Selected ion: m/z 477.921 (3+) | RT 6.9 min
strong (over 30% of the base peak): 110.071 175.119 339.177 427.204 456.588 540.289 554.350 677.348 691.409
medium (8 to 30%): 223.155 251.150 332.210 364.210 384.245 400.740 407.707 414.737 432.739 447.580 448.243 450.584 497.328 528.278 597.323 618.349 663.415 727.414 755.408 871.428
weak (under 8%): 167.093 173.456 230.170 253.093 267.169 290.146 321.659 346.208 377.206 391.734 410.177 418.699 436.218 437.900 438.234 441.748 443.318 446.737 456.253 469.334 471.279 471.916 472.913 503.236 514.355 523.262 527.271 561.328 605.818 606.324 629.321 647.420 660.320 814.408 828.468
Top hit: (+229.16)-M(+15.99)AIGHHIHDR (0.99)
PTMs: a TMT 6/10/11-plex tag on the N-terminus and oxidation on M1
Calculated mass: 1430.7404 Da
Explained intensity: 81%
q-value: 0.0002
From protein: Myeloid leukemia factor 1 (MLF1, P58340)
Taxon: Homo sapiens
Neutral mass: 1430.741 Da
Labelled peaks: 175.119 y1, 290.146 y2, 427.204 y3, 540.289 y4, 677.348 y5, 339.177 y5++, 814.408 y6, 407.707 y6++, 871.428 y7, 436.218 y7++, 528.278 y9++, 377.206 b1, 448.243 b2, 561.328 b3, 618.349 b4, 755.408 b5, 446.737 b6++, 629.321 b9++, 410.177 y3-NH3, 523.262 y4-NH3, 660.320 y5-NH3, 384.245 b2-CH4SO, 497.328 b3-CH4SO, 554.350 b4-CH4SO, 691.409 b5-CH4SO, 828.468 b6-CH4SO, 727.414 a5, 456.588 precursor-CH4SO+++, 471.916 precursor-H2O+++, 223.155 internal-HI-CO, 251.150 internal-HI, 253.093 internal-HD, 503.236 internal-HIHD, 110.071 imm(H), 230.170 cleaved tag

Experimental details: Source organism: Homo sapiens. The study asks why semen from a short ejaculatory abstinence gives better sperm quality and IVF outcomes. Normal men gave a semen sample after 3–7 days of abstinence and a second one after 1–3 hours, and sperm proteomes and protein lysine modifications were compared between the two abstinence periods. Experimental condition: material: sperm from semen; clinical group: normal. Digested with trypsin. Recorded with HCD fragmentation (instrument: Orbitrap Fusion).